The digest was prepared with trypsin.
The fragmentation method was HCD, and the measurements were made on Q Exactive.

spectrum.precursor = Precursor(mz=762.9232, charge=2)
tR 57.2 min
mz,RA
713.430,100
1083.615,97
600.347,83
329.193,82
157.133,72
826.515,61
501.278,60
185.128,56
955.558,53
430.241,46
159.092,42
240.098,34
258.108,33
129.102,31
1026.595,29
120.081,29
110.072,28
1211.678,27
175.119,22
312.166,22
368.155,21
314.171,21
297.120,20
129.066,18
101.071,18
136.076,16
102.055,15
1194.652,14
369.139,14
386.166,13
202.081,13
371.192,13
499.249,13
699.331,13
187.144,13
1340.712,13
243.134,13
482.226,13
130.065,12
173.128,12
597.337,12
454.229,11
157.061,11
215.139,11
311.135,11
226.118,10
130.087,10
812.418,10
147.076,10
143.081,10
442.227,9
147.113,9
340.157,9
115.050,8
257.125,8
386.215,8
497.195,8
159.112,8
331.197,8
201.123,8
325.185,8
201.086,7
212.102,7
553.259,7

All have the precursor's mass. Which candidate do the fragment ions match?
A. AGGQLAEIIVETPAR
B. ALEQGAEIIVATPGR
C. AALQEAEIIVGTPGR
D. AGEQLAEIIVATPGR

B
The b and y ions that match come to 3 for A, 18 for B, 4 for C and 15 for D.

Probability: 0.99
Fragment matches: 175.12 = y1; 329.19 = y3; 430.24 = y4; 501.28 = y5; 600.35 = y6; 713.43 = y7; 826.52 = y8; 955.56 = y9; 1026.60 = y10; 1083.62 = y11; 1211.68 = y12; 1340.71 = y13; 185.13 = b2; 314.17 = b3; 442.23 = b4; 499.25 = b5; 699.33 = b7; 812.42 = b8; 312.17 = y3-NH3; 1194.65 = y12-NH3; 597.34 = y12-H2O^2; 482.23 = b5-NH3; 553.26 = b6-NH3; 157.13 = a2; 129.07 = internal-GA; 201.09 = internal-AE; 215.14 = internal-LE-CO; 240.10 = internal-EQ-H2O; 243.13 = internal-LE; 257.13 = internal-QGA; 258.11 = internal-EQ; 371.19 = internal-LEQ; 386.17 = internal-EQGA; 101.07 = Q immonium; 102.06 = E immonium